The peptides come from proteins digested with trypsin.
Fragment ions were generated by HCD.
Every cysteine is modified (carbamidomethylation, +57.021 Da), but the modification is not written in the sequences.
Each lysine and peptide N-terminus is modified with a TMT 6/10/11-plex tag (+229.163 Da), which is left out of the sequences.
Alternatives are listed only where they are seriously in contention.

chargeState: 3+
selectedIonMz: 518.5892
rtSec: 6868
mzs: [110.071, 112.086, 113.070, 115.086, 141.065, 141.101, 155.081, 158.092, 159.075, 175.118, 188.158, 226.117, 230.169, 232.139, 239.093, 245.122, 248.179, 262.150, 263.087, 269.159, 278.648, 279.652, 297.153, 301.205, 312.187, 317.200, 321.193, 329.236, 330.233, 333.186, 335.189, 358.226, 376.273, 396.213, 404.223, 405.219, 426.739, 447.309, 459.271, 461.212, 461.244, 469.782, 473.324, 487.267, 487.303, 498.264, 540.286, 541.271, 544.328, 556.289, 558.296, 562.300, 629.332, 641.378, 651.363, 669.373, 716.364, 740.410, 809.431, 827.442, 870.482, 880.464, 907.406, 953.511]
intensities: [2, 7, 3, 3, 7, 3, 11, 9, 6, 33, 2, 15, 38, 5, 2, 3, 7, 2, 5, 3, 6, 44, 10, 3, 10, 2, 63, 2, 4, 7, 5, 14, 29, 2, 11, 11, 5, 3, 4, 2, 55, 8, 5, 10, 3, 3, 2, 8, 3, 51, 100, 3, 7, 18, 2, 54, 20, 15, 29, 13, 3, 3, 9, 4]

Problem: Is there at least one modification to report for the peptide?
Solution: Yes, specifically phosphorylation on S3.

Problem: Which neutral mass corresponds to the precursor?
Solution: Applying (m/z − 1.00728) × 3 yields 1552.746 Da.

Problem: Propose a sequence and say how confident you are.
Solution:
- QES(ph)LASAPGAASR, confident, 99%

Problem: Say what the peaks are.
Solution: 558.296 is y_6, 461.244 is y_5, 669.373 is b_4-H3PO4, 556.289 is b_3-H3PO4, 279.652 is y_6 2+, 230.169 is whole tag, 175.118 is y_1, 716.364 is y_8, 226.117 is int APG, 740.410 is b_5-H3PO4, 358.226 is b_1, 827.442 is b_6-H3PO4, 155.081 is int PG, 404.223 is y_4, 487.267 is b_2, 297.153 is int APGA, 907.406 is b_6-H2O, 158.092 is y_1-NH3, 541.271 is y_6-NH3, 333.186 is y_3, 112.086 is Imm-R-NH3, 629.332 is y_7, 141.065 is int AS-H2O, 159.075 is int AS, 459.271 is a_2, 330.233 is a_1, 245.122 is y_2-NH3, 540.286 is y_6-H2O, 262.150 is y_2

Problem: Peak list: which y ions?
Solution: y1, y2, y3, y4, y5, y6, y7 and y8.

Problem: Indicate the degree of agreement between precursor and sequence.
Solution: Calculated m/z: 518.5889; error: +0.5 ppm.